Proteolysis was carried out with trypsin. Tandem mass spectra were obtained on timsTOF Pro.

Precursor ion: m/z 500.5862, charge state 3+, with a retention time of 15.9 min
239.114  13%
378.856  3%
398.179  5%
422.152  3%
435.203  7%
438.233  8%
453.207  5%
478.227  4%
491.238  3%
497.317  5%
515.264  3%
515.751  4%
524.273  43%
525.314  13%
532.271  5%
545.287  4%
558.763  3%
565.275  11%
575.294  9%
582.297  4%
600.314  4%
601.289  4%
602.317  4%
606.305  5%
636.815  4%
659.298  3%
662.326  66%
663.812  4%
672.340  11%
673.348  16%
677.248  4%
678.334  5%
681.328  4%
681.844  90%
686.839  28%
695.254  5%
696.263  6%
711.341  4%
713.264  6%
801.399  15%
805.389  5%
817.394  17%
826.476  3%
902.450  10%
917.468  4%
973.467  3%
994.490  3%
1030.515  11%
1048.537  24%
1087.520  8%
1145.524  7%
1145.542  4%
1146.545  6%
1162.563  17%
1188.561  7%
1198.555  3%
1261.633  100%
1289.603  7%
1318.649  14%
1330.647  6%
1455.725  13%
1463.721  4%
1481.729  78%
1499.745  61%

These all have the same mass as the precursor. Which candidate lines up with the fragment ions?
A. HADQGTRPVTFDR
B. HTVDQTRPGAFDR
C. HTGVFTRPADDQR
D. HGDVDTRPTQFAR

Answer: B (HTVDQTRPGAFDR). Count of matched b and y ions: 3 for A, 9 for B, 3 for C and 1 for D.

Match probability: 0.99
Fragment matches: 239.11 = b2; 435.20 = b4-H2O; 453.21 = b4; 515.26 = y9-H2O 2+; 524.27 = y9 2+; 532.27 = b10 2+; 565.28 = y5; 662.33 = y6; 681.84 = y12 2+; 801.40 = y7-NH3; 902.45 = y8-NH3; 917.47 = b8-H2O; 1030.52 = y9-NH3; 1145.54 = y10-NH3; 1162.56 = y10; 1261.63 = y11; 1499.75 = precursor